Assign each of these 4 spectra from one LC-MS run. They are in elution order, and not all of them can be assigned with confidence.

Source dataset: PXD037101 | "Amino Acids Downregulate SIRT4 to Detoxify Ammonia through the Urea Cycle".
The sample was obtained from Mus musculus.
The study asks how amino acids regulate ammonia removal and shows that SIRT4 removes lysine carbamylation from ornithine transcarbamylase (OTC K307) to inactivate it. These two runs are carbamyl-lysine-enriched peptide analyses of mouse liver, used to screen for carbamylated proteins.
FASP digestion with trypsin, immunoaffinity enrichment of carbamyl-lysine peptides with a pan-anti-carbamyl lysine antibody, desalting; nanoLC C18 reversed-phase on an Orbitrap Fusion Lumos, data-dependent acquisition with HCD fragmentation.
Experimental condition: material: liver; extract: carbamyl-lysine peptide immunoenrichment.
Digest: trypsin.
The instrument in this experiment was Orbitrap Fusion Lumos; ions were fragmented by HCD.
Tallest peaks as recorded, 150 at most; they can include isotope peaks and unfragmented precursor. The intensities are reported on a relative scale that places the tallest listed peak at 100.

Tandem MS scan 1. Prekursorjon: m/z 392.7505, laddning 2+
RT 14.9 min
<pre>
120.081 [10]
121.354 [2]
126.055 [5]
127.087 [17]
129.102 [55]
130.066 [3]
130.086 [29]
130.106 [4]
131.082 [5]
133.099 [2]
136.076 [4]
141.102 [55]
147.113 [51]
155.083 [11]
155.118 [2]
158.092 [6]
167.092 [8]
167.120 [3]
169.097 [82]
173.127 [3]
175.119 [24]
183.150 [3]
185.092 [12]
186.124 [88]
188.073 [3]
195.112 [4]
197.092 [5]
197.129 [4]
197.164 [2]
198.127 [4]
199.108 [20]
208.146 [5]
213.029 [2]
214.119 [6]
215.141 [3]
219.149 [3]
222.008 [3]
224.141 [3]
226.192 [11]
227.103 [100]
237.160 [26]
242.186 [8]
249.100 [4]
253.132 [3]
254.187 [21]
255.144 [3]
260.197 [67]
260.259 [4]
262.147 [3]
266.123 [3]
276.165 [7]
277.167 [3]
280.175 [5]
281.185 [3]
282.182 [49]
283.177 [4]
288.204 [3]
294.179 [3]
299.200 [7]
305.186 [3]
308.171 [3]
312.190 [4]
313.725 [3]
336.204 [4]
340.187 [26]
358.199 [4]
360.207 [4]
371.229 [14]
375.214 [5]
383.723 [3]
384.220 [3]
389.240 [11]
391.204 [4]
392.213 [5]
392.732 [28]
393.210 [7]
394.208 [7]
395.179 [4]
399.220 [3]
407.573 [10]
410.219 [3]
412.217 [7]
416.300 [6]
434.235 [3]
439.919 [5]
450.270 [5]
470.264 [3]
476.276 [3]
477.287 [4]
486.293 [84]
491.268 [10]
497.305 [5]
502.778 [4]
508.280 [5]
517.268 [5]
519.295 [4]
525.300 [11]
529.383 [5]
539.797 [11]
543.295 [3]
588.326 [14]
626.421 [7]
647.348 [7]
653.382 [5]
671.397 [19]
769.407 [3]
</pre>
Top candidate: KGLPEIK, speculative; KGLPELK, speculative
Neutral mass: 783.486 Da
Assigned peaks (best match): 227.10 (PE internal) | 186.12 (b2) | 486.29 (y4) | 169.10 (b2-NH3) | 260.20 (y2) | 129.10 (y1-H2O) | 147.11 (y1) | 282.18 (b3-NH3) | 130.09 (y1-NH3) | 340.19 (LPE internal) | 199.11 (PE-CO internal) | 371.23 (y3-H2O) | 525.30 (b5) | 389.24 (y3) | 242.19 (y2-H2O) | 508.28 (b5-NH3) | 497.31 (a5) | 130.11 (y1-H2O 13C)

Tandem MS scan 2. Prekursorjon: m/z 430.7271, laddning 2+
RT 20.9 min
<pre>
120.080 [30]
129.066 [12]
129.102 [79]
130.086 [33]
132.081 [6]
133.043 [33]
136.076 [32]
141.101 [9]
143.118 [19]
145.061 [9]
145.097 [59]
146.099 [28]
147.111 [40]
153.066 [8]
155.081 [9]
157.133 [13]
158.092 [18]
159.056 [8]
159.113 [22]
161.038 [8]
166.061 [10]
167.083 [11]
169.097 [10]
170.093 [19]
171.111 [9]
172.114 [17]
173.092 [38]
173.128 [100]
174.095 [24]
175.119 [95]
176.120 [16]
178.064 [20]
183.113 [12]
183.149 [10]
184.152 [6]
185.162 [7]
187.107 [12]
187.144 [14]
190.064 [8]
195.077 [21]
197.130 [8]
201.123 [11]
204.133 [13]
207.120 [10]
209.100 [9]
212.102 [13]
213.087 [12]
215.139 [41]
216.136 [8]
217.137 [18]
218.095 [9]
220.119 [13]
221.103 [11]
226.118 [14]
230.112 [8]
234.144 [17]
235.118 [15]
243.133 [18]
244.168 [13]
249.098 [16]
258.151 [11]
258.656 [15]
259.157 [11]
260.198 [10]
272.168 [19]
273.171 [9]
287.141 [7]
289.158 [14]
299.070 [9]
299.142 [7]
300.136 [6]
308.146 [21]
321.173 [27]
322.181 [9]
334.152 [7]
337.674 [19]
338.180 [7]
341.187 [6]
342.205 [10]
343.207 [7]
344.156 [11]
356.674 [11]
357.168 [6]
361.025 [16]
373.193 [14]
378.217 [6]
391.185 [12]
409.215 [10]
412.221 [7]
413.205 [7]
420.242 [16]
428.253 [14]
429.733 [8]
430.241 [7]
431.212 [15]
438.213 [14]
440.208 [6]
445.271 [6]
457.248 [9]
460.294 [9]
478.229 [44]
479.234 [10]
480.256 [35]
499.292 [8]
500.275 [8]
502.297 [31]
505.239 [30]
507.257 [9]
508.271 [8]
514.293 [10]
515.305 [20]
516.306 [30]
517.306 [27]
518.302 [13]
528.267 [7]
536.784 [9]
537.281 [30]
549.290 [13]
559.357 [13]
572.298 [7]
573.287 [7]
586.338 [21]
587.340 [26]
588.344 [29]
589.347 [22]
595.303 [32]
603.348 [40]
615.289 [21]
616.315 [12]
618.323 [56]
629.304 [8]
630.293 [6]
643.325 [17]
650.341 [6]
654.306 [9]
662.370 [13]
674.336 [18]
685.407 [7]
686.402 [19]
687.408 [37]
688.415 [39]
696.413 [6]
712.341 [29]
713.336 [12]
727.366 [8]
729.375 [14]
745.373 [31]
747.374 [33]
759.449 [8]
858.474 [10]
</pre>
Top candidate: LELSENR, fair
Neutral mass: 859.440 Da
Assigned peaks: 175.12 (y1) | 618.32 (y5) | 215.14 (a2) | 747.37 (y6) | 505.24 (y4) | 158.09 (y1-NH3) | 243.13 (b2) | 176.12 (y1 13C) | 289.16 (y2) | 572.30 (b5)

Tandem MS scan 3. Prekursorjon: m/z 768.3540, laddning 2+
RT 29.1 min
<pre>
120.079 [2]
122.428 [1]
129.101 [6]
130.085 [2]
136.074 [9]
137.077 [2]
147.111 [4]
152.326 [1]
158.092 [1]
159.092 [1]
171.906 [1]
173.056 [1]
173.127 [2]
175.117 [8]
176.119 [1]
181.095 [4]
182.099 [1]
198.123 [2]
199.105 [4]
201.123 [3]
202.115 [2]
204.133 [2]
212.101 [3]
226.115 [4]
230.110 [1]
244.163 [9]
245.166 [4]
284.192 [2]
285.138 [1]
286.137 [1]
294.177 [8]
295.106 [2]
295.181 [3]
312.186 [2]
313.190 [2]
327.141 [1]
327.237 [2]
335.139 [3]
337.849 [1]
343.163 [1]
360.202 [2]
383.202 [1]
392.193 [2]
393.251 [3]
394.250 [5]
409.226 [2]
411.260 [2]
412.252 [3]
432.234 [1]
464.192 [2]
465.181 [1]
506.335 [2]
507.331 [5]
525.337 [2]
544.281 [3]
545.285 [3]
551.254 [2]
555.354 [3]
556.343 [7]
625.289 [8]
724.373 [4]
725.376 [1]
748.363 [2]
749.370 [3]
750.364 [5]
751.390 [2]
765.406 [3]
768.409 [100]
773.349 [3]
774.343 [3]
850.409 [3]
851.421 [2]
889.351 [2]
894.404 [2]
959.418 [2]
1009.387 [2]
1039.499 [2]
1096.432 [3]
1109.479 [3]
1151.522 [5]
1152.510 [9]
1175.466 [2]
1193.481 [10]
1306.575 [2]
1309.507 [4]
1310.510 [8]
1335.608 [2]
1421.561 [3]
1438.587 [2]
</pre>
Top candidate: QTLPSDTSELEC(cam)R, tentative
Neutral mass: 1534.693 Da
Assigned peaks: 1193.48 (y10) | 625.29 (b6-NH3) | 175.12 (y1) | 212.10 (b2-H2O) | 1096.43 (y9) | 335.14 (y2) | 894.40 (y7) | 1306.58 (y11) | 464.19 (y3) | 202.12 (a2) | 1175.47 (y10-H2O) | 959.42 (b9) | 230.11 (b2) | 176.12 (y1 13C) | 158.09 (y1-NH3)

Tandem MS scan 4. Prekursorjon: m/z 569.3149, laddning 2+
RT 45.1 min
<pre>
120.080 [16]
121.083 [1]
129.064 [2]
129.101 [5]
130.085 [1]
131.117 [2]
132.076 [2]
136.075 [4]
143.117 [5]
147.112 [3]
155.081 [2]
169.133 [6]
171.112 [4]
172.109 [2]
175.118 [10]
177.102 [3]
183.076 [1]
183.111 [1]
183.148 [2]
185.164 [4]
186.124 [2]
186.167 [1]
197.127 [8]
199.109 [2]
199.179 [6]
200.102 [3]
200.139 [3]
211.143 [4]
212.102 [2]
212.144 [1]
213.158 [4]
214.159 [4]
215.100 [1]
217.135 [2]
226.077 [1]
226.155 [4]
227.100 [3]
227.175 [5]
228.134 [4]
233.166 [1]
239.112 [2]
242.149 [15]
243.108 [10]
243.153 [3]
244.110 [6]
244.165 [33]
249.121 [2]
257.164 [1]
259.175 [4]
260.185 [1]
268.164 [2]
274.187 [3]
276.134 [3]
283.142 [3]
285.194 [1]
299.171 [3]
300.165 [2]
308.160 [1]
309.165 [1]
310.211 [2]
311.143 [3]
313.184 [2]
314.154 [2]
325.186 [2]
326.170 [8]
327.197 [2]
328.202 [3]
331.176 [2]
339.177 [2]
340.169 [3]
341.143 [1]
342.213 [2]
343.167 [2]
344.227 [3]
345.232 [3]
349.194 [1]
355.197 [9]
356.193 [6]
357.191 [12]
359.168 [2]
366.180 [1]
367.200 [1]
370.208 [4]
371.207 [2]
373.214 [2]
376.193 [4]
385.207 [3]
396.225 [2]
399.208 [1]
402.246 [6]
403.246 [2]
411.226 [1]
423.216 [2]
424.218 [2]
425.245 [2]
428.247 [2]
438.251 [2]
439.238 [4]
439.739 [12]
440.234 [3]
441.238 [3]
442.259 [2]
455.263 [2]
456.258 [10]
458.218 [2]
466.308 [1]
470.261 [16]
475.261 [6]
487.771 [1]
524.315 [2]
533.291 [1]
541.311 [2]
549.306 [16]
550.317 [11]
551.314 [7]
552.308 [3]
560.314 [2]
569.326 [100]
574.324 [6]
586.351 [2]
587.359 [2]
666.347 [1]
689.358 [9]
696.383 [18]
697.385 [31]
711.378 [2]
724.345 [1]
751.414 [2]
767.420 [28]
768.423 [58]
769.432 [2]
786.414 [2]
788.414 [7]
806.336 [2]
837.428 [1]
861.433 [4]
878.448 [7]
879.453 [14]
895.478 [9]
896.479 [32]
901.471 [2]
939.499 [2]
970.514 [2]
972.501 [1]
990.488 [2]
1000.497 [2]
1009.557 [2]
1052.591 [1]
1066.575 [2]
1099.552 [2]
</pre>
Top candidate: AGLQAFFQVR at M+1, good
Calculated mass: 1135.6138 Da
Bonds covered: 8 of 9
Neutral mass: 1136.615 Da (M+1 peak)
Assigned peaks: 768.42 (y6 13C) | 896.48 (y7 13C) | 697.39 (y5 13C) | 767.42 (y6) | 696.38 (y5) | 120.08 (immonium F) | 242.15 (b3) | 879.45 (y7-NH3 13C) | 175.12 (y1) | 895.48 (y7) | 878.45 (y7-NH3) | 402.25 (y3) | 214.16 (a3) | 370.21 (b4) | 274.19 (y2) | 243.15 (b3 13C) | 299.17 (GLQ internal) | 403.25 (y3 13C) | 129.06 (b2) | 424.22 (b5-NH3) | 342.21 (a4) | 769.43 (y6 13C2) | 313.18 (LQA internal) | 121.08 (immonium F 13C) | 533.29 (y9²⁺) | 366.18 (AFF internal) | 257.16 (y2-NH3)